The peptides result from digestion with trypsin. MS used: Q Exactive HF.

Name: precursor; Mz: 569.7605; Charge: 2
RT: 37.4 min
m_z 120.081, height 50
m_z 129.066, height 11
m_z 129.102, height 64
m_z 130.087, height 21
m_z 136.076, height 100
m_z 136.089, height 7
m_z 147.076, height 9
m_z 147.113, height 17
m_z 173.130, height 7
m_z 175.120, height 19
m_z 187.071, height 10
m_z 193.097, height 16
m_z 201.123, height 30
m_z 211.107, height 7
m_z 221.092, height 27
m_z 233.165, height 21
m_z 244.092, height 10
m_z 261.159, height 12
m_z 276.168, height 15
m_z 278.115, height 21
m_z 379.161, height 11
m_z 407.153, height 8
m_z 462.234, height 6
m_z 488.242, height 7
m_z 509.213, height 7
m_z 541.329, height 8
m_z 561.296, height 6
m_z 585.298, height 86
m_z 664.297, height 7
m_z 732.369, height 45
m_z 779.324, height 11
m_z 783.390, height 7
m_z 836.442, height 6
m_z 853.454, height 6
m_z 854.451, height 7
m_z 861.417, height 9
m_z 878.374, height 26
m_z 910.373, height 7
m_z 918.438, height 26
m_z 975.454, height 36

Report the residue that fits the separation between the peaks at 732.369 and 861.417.
Taking the difference yields 129.048, in agreement with glutamate (E), residue mass 129.043.

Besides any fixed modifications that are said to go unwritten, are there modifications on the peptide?
No, there is none to report.

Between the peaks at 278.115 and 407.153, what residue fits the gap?
A gap of 129.038 fits glutamate (E), residue mass 129.043.

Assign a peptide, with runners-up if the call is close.
1) YGGEFPTRPD	very strong

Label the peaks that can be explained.
y4 = 488.24, y5 = 585.30, y6 = 732.37, y7 = 861.42, y8 = 918.44, y9 = 975.45, b2 = 221.09, b3 = 278.12, b4 = 407.15, a2 = 193.10, a4 = 379.16, GE internal = 187.07, GGE internal = 244.09, imm F = 120.08, imm Y = 136.08

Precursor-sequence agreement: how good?
From the calculated m/z, 569.7618, an error of -2.3 ppm follows.

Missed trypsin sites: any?
It has none.

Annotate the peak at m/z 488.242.
The peak at m/z 488.242 is the ion y4, which here means the last 4 residues (TRPD), charge 1+.